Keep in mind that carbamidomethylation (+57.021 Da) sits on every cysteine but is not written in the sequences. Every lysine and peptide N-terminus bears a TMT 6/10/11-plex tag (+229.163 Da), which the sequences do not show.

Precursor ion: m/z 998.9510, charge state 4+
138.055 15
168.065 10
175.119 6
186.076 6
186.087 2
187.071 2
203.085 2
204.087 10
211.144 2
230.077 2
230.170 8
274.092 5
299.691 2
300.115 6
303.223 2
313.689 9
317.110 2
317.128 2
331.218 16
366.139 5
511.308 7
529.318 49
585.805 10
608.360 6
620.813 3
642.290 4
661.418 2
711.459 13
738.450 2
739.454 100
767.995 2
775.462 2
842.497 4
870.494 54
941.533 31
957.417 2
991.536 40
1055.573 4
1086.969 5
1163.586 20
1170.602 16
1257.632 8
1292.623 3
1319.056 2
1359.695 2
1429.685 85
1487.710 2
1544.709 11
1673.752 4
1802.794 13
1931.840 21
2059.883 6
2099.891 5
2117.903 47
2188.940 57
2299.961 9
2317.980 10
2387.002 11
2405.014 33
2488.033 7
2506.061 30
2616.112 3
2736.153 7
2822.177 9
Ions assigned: 175.119 (y1) | 186.087 (internal AN) | 187.071 (internal GE) | 203.085 (internal MA) | 211.144 (internal PL) | 230.077 (internal ND) | 230.170 (tag ion) | 303.223 (a1) | 317.110 (internal NDS) | 317.128 (internal MAN) | 331.218 (b1) | 511.308 (b3-H2O) | 529.318 (b3) | 608.360 (b4-H2O) | 642.290 (internal PLMAND) | 661.418 (y3) | 711.459 (a5) | 739.454 (b5) | 775.462 (y4) | 842.497 (a6) | 870.494 (b6) | 941.533 (b7) | 957.417 (y14-H2O 2+) | 991.536 (y6) | 1055.573 (b8) | 1163.586 (y8) | 1170.602 (b9) | 1257.632 (b10) | 1292.623 (y9) | 1429.685 (y10) | 1487.710 (b12) | 1544.709 (y11) | 1673.752 (y12) | 1802.794 (y13) | 1931.840 (y14) | 2099.891 (y16-H2O) | 2117.903 (y16) | 2188.940 (y17) | 2299.961 (y18-H2O) | 2317.980 (y18) | 2387.002 (y19-H2O) | 2405.014 (y19) | 2488.033 (y20-H2O) | 2506.061 (y20) | 2736.153 (y22)
Suggested sequence: TPTPLMANDSTETSEAGEEEEDHEGDSENKER (99%)
Modified residues: only the fixed ones
Chemical formula: C155[13C]8H256N42[15N]2O70S
Precursor error: -0.1 ppm
Matched intensity: 87%
Backbone bonds with an ion: 24 of 31
Organism: Homo sapiens
Precursor neutral mass: 3991.775 Da
Residues whose order the peaks leave open: P2-T3, P4-L5, T11-E12, G17-E18, G25-D26, S27-E28, K30-E31

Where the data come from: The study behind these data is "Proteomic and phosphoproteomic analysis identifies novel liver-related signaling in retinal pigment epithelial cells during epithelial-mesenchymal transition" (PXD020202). Sample source (organism): Homo sapiens. Sample details: strain: hiPSC-derived retinal pigment epithelium (from IMR-90 fibroblast iPSCs); material: cells. The proteins underwent trypsin digestion. Acquisition was done on Q Exactive. Multiply charged fragments may be listed at their singly charged m/z, since the data were charge-deconvoluted.